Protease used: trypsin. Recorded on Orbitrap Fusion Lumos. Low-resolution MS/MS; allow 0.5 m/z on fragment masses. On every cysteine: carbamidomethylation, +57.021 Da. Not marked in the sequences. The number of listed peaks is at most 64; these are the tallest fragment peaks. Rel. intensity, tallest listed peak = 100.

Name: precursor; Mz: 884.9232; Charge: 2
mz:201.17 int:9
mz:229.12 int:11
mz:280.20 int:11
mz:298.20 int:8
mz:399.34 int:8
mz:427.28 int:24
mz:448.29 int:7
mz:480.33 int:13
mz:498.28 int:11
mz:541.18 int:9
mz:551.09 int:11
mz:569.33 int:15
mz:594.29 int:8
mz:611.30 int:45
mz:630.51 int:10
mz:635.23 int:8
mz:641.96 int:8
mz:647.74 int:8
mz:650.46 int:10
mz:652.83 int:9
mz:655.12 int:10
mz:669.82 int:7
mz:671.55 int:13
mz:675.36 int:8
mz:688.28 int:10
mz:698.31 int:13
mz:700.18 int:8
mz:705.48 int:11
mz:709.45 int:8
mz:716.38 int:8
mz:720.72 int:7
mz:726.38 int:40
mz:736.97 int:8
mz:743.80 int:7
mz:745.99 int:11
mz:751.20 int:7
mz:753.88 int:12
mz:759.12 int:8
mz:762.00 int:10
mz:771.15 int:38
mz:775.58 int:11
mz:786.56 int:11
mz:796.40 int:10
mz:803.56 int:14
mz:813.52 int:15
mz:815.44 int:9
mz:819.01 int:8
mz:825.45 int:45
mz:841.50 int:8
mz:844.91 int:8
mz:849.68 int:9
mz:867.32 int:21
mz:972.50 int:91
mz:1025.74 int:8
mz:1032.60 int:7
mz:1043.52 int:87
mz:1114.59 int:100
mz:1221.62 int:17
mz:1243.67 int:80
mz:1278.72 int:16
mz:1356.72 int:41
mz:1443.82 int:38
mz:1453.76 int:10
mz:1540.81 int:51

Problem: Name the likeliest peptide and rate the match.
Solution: VEPSLEAAFVDYGSER 0.99

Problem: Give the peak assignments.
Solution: 201.17 a2, 229.12 b2, 298.20 a3, 448.29 y4, 498.28 a5, 594.29 y5-NH3, 611.30 y5, 669.82 y12-H2O 2+, 709.45 b7-NH3 or y6-NH3, 726.38 y6, 762.00 y14-H2O 2+, 771.15 y14 2+, 825.45 y7, 972.50 y8, 1025.74 b10-H2O, 1043.52 y9, 1114.59 y10, 1243.67 y11, 1356.72 y12, 1443.82 y13, 1540.81 y14

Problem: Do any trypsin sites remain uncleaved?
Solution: No, none.

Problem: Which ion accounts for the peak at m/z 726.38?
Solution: m/z 726.38 is due to y6, that is, the last 6 residues (DYGSER), charge 1+.